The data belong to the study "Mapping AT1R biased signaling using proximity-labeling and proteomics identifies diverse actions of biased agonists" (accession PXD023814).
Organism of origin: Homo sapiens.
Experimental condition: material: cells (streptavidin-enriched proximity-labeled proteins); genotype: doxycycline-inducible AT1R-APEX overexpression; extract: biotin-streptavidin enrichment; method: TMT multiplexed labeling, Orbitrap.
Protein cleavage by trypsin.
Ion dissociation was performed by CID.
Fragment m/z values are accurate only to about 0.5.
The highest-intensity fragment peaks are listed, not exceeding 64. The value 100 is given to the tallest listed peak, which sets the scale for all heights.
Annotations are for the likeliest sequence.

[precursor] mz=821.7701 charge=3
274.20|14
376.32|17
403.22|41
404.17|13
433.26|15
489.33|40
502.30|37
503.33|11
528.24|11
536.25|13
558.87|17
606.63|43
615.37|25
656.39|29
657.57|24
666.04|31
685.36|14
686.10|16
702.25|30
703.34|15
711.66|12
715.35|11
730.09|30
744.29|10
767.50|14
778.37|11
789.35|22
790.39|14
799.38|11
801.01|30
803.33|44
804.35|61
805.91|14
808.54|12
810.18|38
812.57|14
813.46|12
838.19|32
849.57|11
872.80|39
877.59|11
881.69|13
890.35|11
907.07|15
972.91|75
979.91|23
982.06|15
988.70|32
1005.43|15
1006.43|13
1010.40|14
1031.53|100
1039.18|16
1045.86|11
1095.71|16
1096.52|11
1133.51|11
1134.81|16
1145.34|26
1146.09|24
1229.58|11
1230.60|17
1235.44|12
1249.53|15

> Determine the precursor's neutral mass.
Using (m/z − 1.00728) × 3, the mass is 2462.288 Da.

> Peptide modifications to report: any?
Yes, the peptide bears a TMT 6/10/11-plex tag on the N-terminus.

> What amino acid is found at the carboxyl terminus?
Arginine, written R.

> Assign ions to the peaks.
274.20 → y2
403.22 → y3
502.30 → y4
615.37 → y5
789.35 → y7
890.35 → y8
1005.43 → y9
1133.51 → y11
528.24 → b3
656.39 → b4
803.33 → b5
1229.58 → b9
666.04 → b10 2+
730.09 → b12 2+
838.19 → b14 2+
881.69 → b15 2+
1031.53 → b18 2+
1095.71 → b19 2+
1145.34 → b20 2+
778.37 → b13-H2O 2+
685.36 → y6-NH3 or b11-H2O 2+
404.17 → y3 iso1
503.33 → y4 iso1
790.39 → y7 iso1

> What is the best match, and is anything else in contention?
[TMT6plex]-NLAQFPDTITGADTSSLVEVR
Match confidence: 99%

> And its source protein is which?
Ephrin type-A receptor 4 (EPHA4, P54764), residues 210 to 230.

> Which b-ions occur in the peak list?
b3, b4, b5, b9, b10, b12, b14, b15, b18, b19 and b20.

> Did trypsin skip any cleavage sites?
None present.

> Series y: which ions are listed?
y2, y3, y4, y5, y7, y8, y9 and y11.